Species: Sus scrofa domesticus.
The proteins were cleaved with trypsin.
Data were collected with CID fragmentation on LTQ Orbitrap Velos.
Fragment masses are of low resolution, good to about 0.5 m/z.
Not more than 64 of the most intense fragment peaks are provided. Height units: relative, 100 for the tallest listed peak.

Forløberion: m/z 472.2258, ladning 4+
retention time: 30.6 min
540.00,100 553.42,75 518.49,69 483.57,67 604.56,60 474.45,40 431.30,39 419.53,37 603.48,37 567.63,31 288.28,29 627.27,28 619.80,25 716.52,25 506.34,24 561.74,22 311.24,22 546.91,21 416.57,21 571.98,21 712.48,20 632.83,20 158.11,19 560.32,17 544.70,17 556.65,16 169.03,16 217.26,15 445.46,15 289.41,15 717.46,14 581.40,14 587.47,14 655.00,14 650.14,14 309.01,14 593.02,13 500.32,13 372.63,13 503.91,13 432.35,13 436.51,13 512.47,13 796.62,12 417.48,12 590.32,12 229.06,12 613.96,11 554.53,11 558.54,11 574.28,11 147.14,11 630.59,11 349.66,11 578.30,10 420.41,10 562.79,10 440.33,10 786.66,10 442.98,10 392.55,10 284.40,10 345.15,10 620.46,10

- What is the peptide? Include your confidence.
  EGFDETEIQSAEKM[Oxidation]KK
Chance of being right: 0.98

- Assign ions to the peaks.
    540.00 y(9)++
  518.49 y(13)+++
  483.57 y(8)++
  604.56 y(10)++ or b(11)++
  419.53 y(7)++
  567.63 y(14)+++
  169.03 b(2)-H2O
  655.00 y(11)++
  147.14 y(1)
  578.30 b(5)

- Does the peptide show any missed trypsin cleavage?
  Missed cleavages: 2; C-terminal to K13 and K15.